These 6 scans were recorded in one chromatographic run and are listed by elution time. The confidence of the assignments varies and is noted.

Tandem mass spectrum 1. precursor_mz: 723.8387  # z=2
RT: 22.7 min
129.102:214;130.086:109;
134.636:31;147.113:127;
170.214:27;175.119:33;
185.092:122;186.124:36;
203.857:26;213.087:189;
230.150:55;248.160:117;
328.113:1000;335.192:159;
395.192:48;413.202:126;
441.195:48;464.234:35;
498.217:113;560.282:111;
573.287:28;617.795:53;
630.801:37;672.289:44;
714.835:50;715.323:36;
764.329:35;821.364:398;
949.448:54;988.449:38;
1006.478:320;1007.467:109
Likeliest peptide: (+26)-ADDLGKGGNEESTK
Est. probability: 90%
Precursor mass error: -0.4 ppm; Precursor neutral mass: 1445.663 Da
Peaks accounted for: 129.102 -> y1-H2O+, 130.086 -> y1-NH3+, 147.113 -> y1+, 185.092 -> a2+, 186.124 -> internal GK, 213.087 -> b2+, 230.150 -> y2-H2O+, 248.160 -> y2+, 328.113 -> b3+, 335.192 -> y3+, 413.202 -> a4+, 441.195 -> b4+, 464.234 -> y4+, 498.217 -> b5+, 560.282 -> y11++, 617.795 -> y12++, 714.835 -> precursor-H2O++, 715.323 -> precursor-NH3++, 821.364 -> y8+, 949.448 -> y9+, 1006.478 -> y10+

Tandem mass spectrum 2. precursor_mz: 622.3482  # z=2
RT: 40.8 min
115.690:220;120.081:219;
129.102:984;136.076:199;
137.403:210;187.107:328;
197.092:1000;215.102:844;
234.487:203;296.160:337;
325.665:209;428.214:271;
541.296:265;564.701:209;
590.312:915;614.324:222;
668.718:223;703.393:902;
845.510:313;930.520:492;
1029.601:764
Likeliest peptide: (ac)-ATVNLLGEEKK
Est. probability: 85%
Precursor mass error: -0.1 ppm; Precursor neutral mass: 1242.682 Da
Peaks accounted for: 129.102 -> y1-H2O+, 187.107 -> a2+, 197.092 -> b2-H2O+, 215.102 -> b2+, 296.160 -> b3-H2O+, 428.214 -> b4+, 541.296 -> b5+, 590.312 -> y5+, 703.393 -> y6+, 930.520 -> y8+, 1029.601 -> y9+

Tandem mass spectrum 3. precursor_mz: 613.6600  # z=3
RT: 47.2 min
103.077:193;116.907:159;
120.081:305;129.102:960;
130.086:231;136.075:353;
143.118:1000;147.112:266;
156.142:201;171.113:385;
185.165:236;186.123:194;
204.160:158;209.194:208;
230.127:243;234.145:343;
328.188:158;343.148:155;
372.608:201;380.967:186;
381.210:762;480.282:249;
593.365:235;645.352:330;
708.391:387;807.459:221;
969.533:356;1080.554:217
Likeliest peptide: VADGKSVTGTDVDIVFSK as its M+1 isotope
Est. probability: 99%
Precursor neutral mass: 1837.958 Da (M+1 peak)
Peaks accounted for: 120.081 -> imm. F, 129.102 -> y1-H2O+, 130.086 -> y1-NH3+, 143.118 -> a2+, 147.112 -> y1+, 171.113 -> b2+, 186.123 -> internal GK, 234.145 -> y2+, 328.188 -> internal VDI, 381.210 -> y3+, 480.282 -> y4+, 593.365 -> y5+, 708.391 -> y6+, 807.459 -> y7+, 1080.554 -> y10+

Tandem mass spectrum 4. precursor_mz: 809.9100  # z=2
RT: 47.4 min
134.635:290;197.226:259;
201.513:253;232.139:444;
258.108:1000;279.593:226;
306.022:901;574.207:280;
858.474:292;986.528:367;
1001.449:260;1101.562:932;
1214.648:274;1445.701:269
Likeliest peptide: AADFIDQALAQKN(deam)GR
Est. probability: 90%
Precursor mass error: -3.5 ppm; Precursor neutral mass: 1617.805 Da
Peaks accounted for: 232.139 -> y2+, 258.108 -> b3+, 858.474 -> y8+, 986.528 -> y9+, 1101.562 -> y10+, 1214.648 -> y11+

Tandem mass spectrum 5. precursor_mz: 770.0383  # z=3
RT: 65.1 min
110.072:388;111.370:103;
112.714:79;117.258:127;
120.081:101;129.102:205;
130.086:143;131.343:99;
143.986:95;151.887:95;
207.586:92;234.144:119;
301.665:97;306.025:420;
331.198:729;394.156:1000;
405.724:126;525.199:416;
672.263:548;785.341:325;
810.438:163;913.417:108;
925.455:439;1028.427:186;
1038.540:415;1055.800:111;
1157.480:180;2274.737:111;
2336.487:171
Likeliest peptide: C(pyrocam)LHMFLQDEIIDKSYTPSK
Est. probability: 70%
Precursor neutral mass: 2307.093 Da
Peaks accounted for: 110.072 -> imm. H, 120.081 -> imm. F, 129.102 -> y1-H2O+, 130.086 -> y1-NH3+, 234.144 -> y2+, 331.198 -> y3+, 394.156 -> b3+, 405.724 -> y7++, 525.199 -> b4+, 672.263 -> b5+, 785.341 -> b6+, 810.438 -> y7+, 913.417 -> b7+, 925.455 -> y8+, 1028.427 -> b8+, 1038.540 -> y9+, 1157.480 -> b9+

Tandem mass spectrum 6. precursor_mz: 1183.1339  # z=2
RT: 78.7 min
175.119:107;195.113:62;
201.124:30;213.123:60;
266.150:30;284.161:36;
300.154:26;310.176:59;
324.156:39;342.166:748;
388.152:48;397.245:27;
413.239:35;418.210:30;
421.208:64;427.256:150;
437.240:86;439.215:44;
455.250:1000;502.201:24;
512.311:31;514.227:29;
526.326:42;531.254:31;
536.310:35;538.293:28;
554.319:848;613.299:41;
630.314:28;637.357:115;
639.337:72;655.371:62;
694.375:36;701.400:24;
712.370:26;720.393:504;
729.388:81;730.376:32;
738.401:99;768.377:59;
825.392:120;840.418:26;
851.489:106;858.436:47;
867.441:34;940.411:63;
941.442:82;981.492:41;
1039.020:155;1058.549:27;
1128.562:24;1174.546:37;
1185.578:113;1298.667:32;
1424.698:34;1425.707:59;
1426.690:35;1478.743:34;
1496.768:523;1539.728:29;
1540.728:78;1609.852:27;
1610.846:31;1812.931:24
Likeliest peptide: (ac)-LGEIVTTIPTIGFNVETVEYK
Est. probability: 90%
Precursor mass error: +2.9 ppm; Precursor neutral mass: 2364.253 Da
Peaks accounted for: 195.113 -> b2-H2O+, 201.124 -> internal VT, 213.123 -> b2+, 300.154 -> internal GEI, 310.176 -> y2+, 324.156 -> b3-H2O+, 342.166 -> b3+, 413.239 -> internal TTIP, 418.210 -> internal GFNV, 421.208 -> y3-H2O+, 427.256 -> a4+, 437.240 -> b4-H2O+, 439.215 -> y3+, 455.250 -> b4+, 526.326 -> a5+, 536.310 -> b5-H2O+, 538.293 -> y4+, 554.319 -> b5+, 637.357 -> b6-H2O+, 639.337 -> y5+, 655.371 -> b6+, 738.401 -> b7-H2O+, 768.377 -> y6+, 851.489 -> b8-H2O+, 867.441 -> y7+, 981.492 -> y8+, 1128.562 -> y9+, 1185.578 -> y10+, 1298.667 -> y11+, 1478.743 -> y13-H2O+, 1496.768 -> y13+, 1609.852 -> y14+, 1610.846 -> y14+ isotope

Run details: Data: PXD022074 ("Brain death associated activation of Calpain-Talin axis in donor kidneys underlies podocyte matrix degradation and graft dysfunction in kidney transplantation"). Sample from Homo sapiens. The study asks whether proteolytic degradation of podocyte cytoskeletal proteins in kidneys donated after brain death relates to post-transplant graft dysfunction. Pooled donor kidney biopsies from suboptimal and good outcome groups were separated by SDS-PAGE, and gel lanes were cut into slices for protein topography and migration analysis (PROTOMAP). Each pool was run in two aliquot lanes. Recorded for this sample: run type: fraction series; material: kidney cortex biopsy, pooled; fraction: gel slice 21. Proteolysis: trypsin. The mass spectrometer used for acquisition was Q Exactive HF.